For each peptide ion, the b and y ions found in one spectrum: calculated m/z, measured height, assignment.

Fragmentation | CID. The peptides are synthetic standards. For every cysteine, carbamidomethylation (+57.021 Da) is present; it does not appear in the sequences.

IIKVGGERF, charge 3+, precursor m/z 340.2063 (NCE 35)
• peak 322.187 / 100 [y2+]
• peak 453.264 / 40 [y8++]
• peak 166.086 / 39 [y1+]
• peak 396.722 / 21 [y7++]
• peak 427.266 / 20 [b8++]
• peak 451.230 / 11 [y3+]
• peak 227.175 / 10 [b2+]
• peak 284.694 / 8 [b6++]
• peak 226.119 / 7 [y3++]
• peak 283.140 / 5 [y5++]
• peak 508.251 / 5 [y4+]
• peak 565.273 / 4 [y5+]
• peak 454.339 / 3 [b4+]
• peak 256.184 / 2 [b5++]
• peak 664.341 / 2 [y6+]
• peak 161.597 / 2 [y2++]
• peak 355.270 / 1 [b3+]
• peak 568.382 / 1 [b6+]

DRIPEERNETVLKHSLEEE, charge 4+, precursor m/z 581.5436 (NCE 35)
• peak 726.876 / 100 [b12++]
• peak 611.315 / 15 [b5+]
• peak 640.010 / 14 [b16+++]
• peak 571.620 / 13 [y14+++]
• peak 670.334 / 11 [b11++]
• peak 570.276 / 5 [b9++]
• peak 620.799 / 4 [b10++]
• peak 714.354 / 3 [y12++]
• peak 602.315 / 2 [b15+++]
• peak 528.606 / 2 [y13+++]
• peak 790.923 / 2 [b13++]
• peak 740.357 / 2 [b6+]
• peak 743.321 / 2 [y6+]
• peak 657.333 / 1 [y11++]
• peak 277.103 / 1 [y2+]
• peak 492.753 / 1 [y8++]
• peak 519.230 / 1 [y4+]
• peak 527.618 / 1 [b13+++]
• peak 871.416 / 1 [y7+]
• peak 542.288 / 1 [y9++]
• peak 414.202 / 1 [b10+++]
• peak 406.146 / 1 [y3+]
• peak 984.500 / 1 [y8+]
• peak 385.219 / 1 [b3+]
• peak 736.713 / 1 [y18+++]
• peak 606.262 / 1 [y5+]
• peak 448.733 / 1 [b7++]
• peak 792.405 / 1 [y13++]
• peak 614.634 / 1 [y15+++]
• peak 476.572 / 1 [y12+++]
• peak 272.135 / 1 [b2+]
• peak 436.211 / 1 [y7++]
• peak 372.164 / 1 [y6++]
• peak 482.272 / 1 [b4+]
• peak 306.161 / 1 [b5++]
• peak 896.458 / 1 [b7+]
• peak 438.558 / 1 [y11+++]
• peak 380.520 / 1 [b9+++]
• peak 447.225 / 1 [b11+++]
• peak 859.453 / 1 [b14++]
• peak 959.511 / 1 [b16++]
• peak 921.447 / 1 [y15++]
• peak 337.505 / 1 [b8+++]
• peak 299.491 / 1 [b7+++]
• peak 395.543 / 1 [y10+++]
• peak 1083.568 / 1 [y9+]
• peak 291.143 / 1 [y7+++]
• peak 1026.516 / 1 [y17++]
• peak 1010.501 / 1 [b8+]
• peak 193.113 / 1 [b3++]
• peak 1339.660 / 1 [b11+]
• peak 1088.553 / 1 [b18++]
• peak 1104.566 / 1 [y18++]
• peak 1240.592 / 1 [b10+]
• peak 1184.616 / 1 [y10+]

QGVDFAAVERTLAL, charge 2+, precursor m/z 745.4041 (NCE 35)
• peak 679.857 / 100 [b13++]
• peak 644.338 / 78 [b12++]
• peak 702.414 / 63 [y6+]
• peak 872.520 / 51 [y8+]
• peak 801.483 / 45 [y7+]
• peak 587.796 / 38 [b11++]
• peak 943.557 / 37 [y9+]
• peak 573.372 / 31 [y5+]
• peak 1090.625 / 24 [y10+]
• peak 1205.652 / 24 [y11+]
• peak 689.325 / 21 [b7+]
• peak 788.394 / 16 [b8+]
• peak 618.288 / 13 [b6+]
• peak 1073.537 / 12 [b10+]
• peak 917.436 / 12 [b9+]
• peak 400.183 / 11 [b4+]
• peak 1174.585 / 9 [b11+]
• peak 1287.669 / 8 [b12+]
• peak 285.156 / 8 [b3+]
• peak 537.272 / 7 [b10++]
• peak 547.251 / 6 [b5+]
• peak 417.271 / 4 [y4+]
• peak 681.375 / 4 [y13++]
• peak 603.330 / 3 [y11++]
• peak 472.282 / 3 [y9++]
• peak 1304.721 / 3 [y12+]
• peak 316.223 / 3 [y3+]
• peak 401.245 / 2 [y7++]
• peak 1361.742 / 1 [y13+]
• peak 1358.706 / 1 [b13+]

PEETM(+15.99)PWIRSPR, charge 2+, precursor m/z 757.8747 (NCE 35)
• peak 644.827 / 100 [y10++]
• peak 580.306 / 92 [y9++]
• peak 709.348 / 29 [y11++]
• peak 911.521 / 28 [y7+]
• peak 604.228 / 25 [b5+]
• peak 359.204 / 21 [y3+]
• peak 515.305 / 16 [y4+]
• peak 457.193 / 14 [b4+]
• peak 356.145 / 14 [b3+]
• peak 628.389 / 12 [y5+]
• peak 456.264 / 11 [y7++]
• peak 272.172 / 11 [y2+]
• peak 1156.546 / 11 [b9+]
• peak 1000.444 / 8 [b8+]
• peak 227.103 / 7 [b2+]
• peak 1243.578 / 7 [b10+]
• peak 529.782 / 6 [y8++]
• peak 622.292 / 5 [b10++]
• peak 1340.630 / 5 [b11+]
• peak 887.360 / 2 [b7+]
• peak 814.468 / 1 [y6+]
• peak 1288.647 / 1 [y10+]
• peak 1058.556 / 1 [y8+]
• peak 1159.604 / 1 [y9+]
• peak 1417.689 / 1 [y11+]

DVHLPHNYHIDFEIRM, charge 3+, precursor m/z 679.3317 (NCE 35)
• peak 786.375 / 100 [y12++]
• peak 842.917 / 23 [y13++]
• peak 352.162 / 21 [b3+]
• peak 810.381 / 14 [y6+]
• peak 465.246 / 12 [b4+]
• peak 809.376 / 11 [b13++]
• peak 557.265 / 10 [b9++]
• peak 923.466 / 10 [y7+]
• peak 419.243 / 10 [y3+]
• peak 695.354 / 8 [y5+]
• peak 737.848 / 7 [y11++]
• peak 613.807 / 7 [b10++]
• peak 911.446 / 5 [y14++]
• peak 530.766 / 5 [y8++]
• peak 1060.524 / 4 [y8+]
• peak 669.319 / 3 [y10++]
• peak 548.286 / 3 [y4+]
• peak 976.464 / 3 [b8+]
• peak 671.320 / 3 [b11++]
• peak 1337.631 / 2 [y10+]
• peak 350.182 / 2 [b6++]
• peak 612.298 / 2 [y9++]
• peak 1223.588 / 2 [y9+]
• peak 407.204 / 2 [b7++]
• peak 488.735 / 1 [b8++]
• peak 813.400 / 1 [b7+]
• peak 699.357 / 1 [b6+]
• peak 744.855 / 1 [b12++]
• peak 306.159 / 1 [y2+]
• peak 1113.522 / 1 [b9+]
• peak 562.298 / 1 [b5+]
• peak 348.181 / 1 [y5++]
• peak 462.236 / 1 [y7++]
• peak 215.103 / 1 [b2+]
• peak 1571.742 / 1 [y12+]
• peak 1226.607 / 1 [b10+]
• peak 1474.690 / 1 [y11+]
• peak 233.126 / 1 [b4++]
• peak 210.125 / 1 [y3++]
• peak 274.647 / 1 [y4++]
• peak 1341.633 / 1 [b11+]

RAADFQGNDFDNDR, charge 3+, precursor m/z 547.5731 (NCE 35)
• peak 519.216 / 100 [y4+]
• peak 666.284 / 80 [y5+]
• peak 488.218 / 69 [b9++]
• peak 561.278 / 61 [b5+]
• peak 561.752 / 61 [b10++]
• peak 345.172 / 58 [b6++]
• peak 689.337 / 55 [b6+]
• peak 430.704 / 36 [b8++]
• peak 414.210 / 34 [b4+]
• peak 781.311 / 33 [y6+]
• peak 476.691 / 33 [y8++]
• peak 404.189 / 29 [y3+]
• peak 952.375 / 28 [y8+]
• peak 373.683 / 28 [b7++]
• peak 619.265 / 23 [b11++]
• peak 448.181 / 19 [y7++]
• peak 746.358 / 18 [b7+]
• peak 333.646 / 14 [y5++]
• peak 676.287 / 12 [b12++]
• peak 975.428 / 12 [b9+]
• peak 391.159 / 12 [y6++]
• peak 290.146 / 11 [y2+]
• peak 895.354 / 11 [y7+]
• peak 614.255 / 9 [y10++]
• peak 281.143 / 8 [b5++]
• peak 860.401 / 8 [b8+]
• peak 299.183 / 8 [b3+]
• peak 733.800 / 5 [b13++]
• peak 175.119 / 5 [y1+]
• peak 540.721 / 4 [y9++]
• peak 671.768 / 3 [y11++]
• peak 228.146 / 1 [b2+]
• peak 742.805 / 1 [y13++]
• peak 202.598 / 1 [y3++]
• peak 260.112 / 1 [y4++]
• peak 1080.434 / 1 [y9+]
• peak 1122.496 / 1 [b10+]
• peak 1227.503 / 1 [y10+]

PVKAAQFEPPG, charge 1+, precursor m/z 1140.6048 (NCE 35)
• peak 871.467 / 100 [b8+]
• peak 742.425 / 9 [b7+]
• peak 968.520 / 7 [b9+]
• peak 595.356 / 4 [b6+]
• peak 944.484 / 2 [y9+]
• peak 1065.573 / 1 [b10+]
• peak 467.298 / 1 [b5+]
• peak 546.256 / 1 [y5+]
• peak 396.261 / 1 [b4+]
• peak 674.314 / 1 [y6+]
• peak 325.223 / 1 [b3+]
• peak 399.187 / 1 [y4+]
• peak 745.352 / 1 [y7+]
• peak 1043.552 / 1 [y10+]
• peak 816.389 / 1 [y8+]

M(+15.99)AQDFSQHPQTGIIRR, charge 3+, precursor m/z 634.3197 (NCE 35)
• peak 777.910 / 100 [y13++]
• peak 841.940 / 98 [y14++]
• peak 720.397 / 62 [y12++]
• peak 470.788 / 38 [y8++]
• peak 646.863 / 37 [y11++]
• peak 603.347 / 32 [y10++]
• peak 877.458 / 29 [y15++]
• peak 539.317 / 20 [y9++]
• peak 614.410 / 13 [y5+]
• peak 347.138 / 8 [b3+]
• peak 462.165 / 8 [b4+]
• peak 961.383 / 7 [b8+]
• peak 219.080 / 6 [b2+]
• peak 609.234 / 5 [b5+]
• peak 715.457 / 4 [y6+]
• peak 863.920 / 4 [b15++]
• peak 358.232 / 3 [y6++]
• peak 444.304 / 3 [y3+]
• peak 729.328 / 3 [b13++]
• peak 824.324 / 3 [b7+]
• peak 529.722 / 2 [b9++]
• peak 696.266 / 2 [b6+]
• peak 843.516 / 2 [y7+]
• peak 593.751 / 1 [b10++]
• peak 331.220 / 1 [y2+]
• peak 940.569 / 1 [y8+]
• peak 481.195 / 1 [b8++]
• peak 1058.436 / 1 [b9+]
• peak 222.656 / 1 [y3++]
• peak 422.262 / 1 [y7++]
• peak 1186.495 / 1 [b10+]
• peak 672.786 / 1 [b12++]
• peak 644.275 / 1 [b11++]
• peak 279.198 / 1 [y4++]
• peak 1292.718 / 1 [y11+]
• peak 785.870 / 1 [b14++]
• peak 1570.732 / 1 [b14+]

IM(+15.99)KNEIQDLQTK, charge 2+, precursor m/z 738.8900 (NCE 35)
• peak 608.830 / 100 [y10++]
• peak 489.303 / 93 [y4+]
• peak 1088.558 / 92 [y9+]
• peak 988.477 / 58 [b8+]
• peak 682.348 / 54 [y11++]
• peak 1216.653 / 54 [y10+]
• peak 845.473 / 48 [y7+]
• peak 604.330 / 35 [y5+]
• peak 632.307 / 34 [b5+]
• peak 974.515 / 31 [y8+]
• peak 503.265 / 24 [b4+]
• peak 732.389 / 23 [y6+]
• peak 1101.561 / 20 [b9+]
• peak 261.127 / 19 [b2+]
• peak 389.222 / 18 [b3+]
• peak 1229.620 / 17 [b10+]
• peak 248.160 / 11 [y2+]
• peak 376.219 / 10 [y3+]
• peak 373.199 / 10 [b6++]
• peak 873.450 / 10 [b7+]
• peak 1330.667 / 9 [b11+]
• peak 615.313 / 8 [b10++]
• peak 551.284 / 8 [b9++]
• peak 437.229 / 7 [b7++]
• peak 745.391 / 6 [b6+]
• peak 423.240 / 6 [y7++]
• peak 1363.689 / 1 [y11+]

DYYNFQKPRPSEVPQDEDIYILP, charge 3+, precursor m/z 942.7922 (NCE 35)
• peak 1299.611 / 100 [b21++]
• peak 1356.153 / 94 [b22++]
• peak 1356.171 / 94 [y22++]
• peak 885.949 / 53 [y15++]
• peak 1243.069 / 49 [b20++]
• peak 1161.537 / 25 [b19++]
• peak 925.447 / 16 [b15++]
• peak 812.891 / 15 [b13++]
• peak 861.418 / 14 [b14++]
• peak 862.456 / 12 [y7+]
• peak 1104.995 / 9 [b18++]
• peak 1105.541 / 9 [y9+]
• peak 1202.594 / 5 [y10+]
• peak 934.475 / 4 [y16++]
• peak 831.331 / 3 [b6+]
• peak 763.357 / 3 [b12++]
• peak 982.961 / 2 [b16++]
• peak 1047.482 / 2 [b17++]
• peak 1274.640 / 2 [y21++]
• peak 703.272 / 1 [b5+]
• peak 998.523 / 1 [y17++]
• peak 733.413 / 1 [y6+]
• peak 959.426 / 1 [b7+]
• peak 556.204 / 1 [b4+]
• peak 1193.108 / 1 [y20++]
• peak 1136.086 / 1 [y19++]
• peak 505.302 / 1 [y4+]
• peak 1212.580 / 1 [b9+]
• peak 618.386 / 1 [y5+]
• peak 1062.552 / 1 [y18++]
• peak 655.320 / 1 [b10++]
• peak 1309.632 / 1 [b10+]
• peak 342.239 / 1 [y3+]
• peak 977.483 / 1 [y8+]
• peak 1624.775 / 1 [b13+]
• peak 606.793 / 1 [b9++]
• peak 1430.705 / 1 [y12+]
• peak 279.098 / 1 [b2+]
• peak 1525.707 / 1 [b12+]
• peak 1396.664 / 1 [b11+]
• peak 442.161 / 1 [b3+]
• peak 1721.828 / 1 [b14+]

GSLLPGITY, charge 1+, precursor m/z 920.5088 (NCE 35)
• peak 550.287 / 100 [y5+]
• peak 638.387 / 38 [b7+]
• peak 739.435 / 30 [b8+]
• peak 663.371 / 9 [y6+]
• peak 525.303 / 3 [b6+]
• peak 776.455 / 2 [y7+]
• peak 371.229 / 1 [b4+]
• peak 468.282 / 1 [b5+]
• peak 283.129 / 1 [y2+]
• peak 396.213 / 1 [y3+]
• peak 863.487 / 1 [y8+]
• peak 453.234 / 1 [y4+]

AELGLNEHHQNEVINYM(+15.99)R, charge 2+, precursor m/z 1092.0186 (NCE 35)
• peak 991.979 / 100 [y16++]
• peak 1319.616 / 54 [y10+]
• peak 1001.480 / 51 [b9+]
• peak 864.421 / 44 [b8+]
• peak 935.437 / 31 [y15++]
• peak 1456.675 / 30 [y11+]
• peak 1585.718 / 30 [y12+]
• peak 1584.776 / 28 [b14+]
• peak 1054.499 / 26 [y8+]
• peak 1182.557 / 26 [y9+]
• peak 1129.538 / 25 [b10+]
• peak 1471.692 / 23 [b13+]
• peak 1372.624 / 22 [b12+]
• peak 712.345 / 21 [y5+]
• peak 811.413 / 20 [y6+]
• peak 599.261 / 19 [y4+]
• peak 1056.500 / 18 [y17++]
• peak 850.384 / 17 [y13++]
• peak 1243.581 / 13 [b11+]
• peak 1699.760 / 12 [y13+]
• peak 940.456 / 10 [y7+]
• peak 906.926 / 10 [y14++]
• peak 728.841 / 9 [y11++]
• peak 1698.819 / 8 [b15+]
• peak 727.362 / 8 [b7+]
• peak 931.445 / 6 [b16++]
• peak 485.218 / 6 [y3+]
• peak 1861.883 / 6 [b16+]
• peak 793.362 / 5 [y12++]
• peak 598.320 / 4 [b6+]
• peak 322.154 / 3 [y2+]
• peak 660.312 / 3 [y10++]
• peak 849.913 / 3 [b15++]
• peak 371.193 / 2 [b4+]
• peak 501.244 / 2 [b9++]
• peak 622.294 / 1 [b11++]
• peak 1869.866 / 1 [y15+]
• peak 736.350 / 1 [b13++]
• peak 484.277 / 1 [b5+]
• peak 1982.950 / 1 [y16+]
• peak 565.273 / 1 [b10++]

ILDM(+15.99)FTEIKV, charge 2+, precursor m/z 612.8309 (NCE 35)
• peak 998.486 / 100 [y8+]
• peak 979.480 / 79 [b8+]
• peak 246.181 / 41 [y2+]
• peak 866.396 / 29 [b7+]
• peak 554.291 / 29 [b9++]
• peak 589.356 / 23 [y5+]
• peak 359.265 / 19 [y3+]
• peak 227.175 / 18 [b2+]
• peak 488.308 / 17 [y4+]
• peak 556.289 / 15 [y9++]
• peak 499.747 / 15 [y8++]
• peak 736.424 / 14 [y6+]
• peak 489.238 / 12 [b4+]
• peak 737.354 / 11 [b6+]
• peak 883.459 / 11 [y7+]
• peak 1111.570 / 9 [y9+]
• peak 342.202 / 7 [b3+]
• peak 636.306 / 6 [b5+]
• peak 1107.575 / 4 [b9+]
• peak 442.233 / 2 [y7++]
• peak 295.181 / 1 [y5++]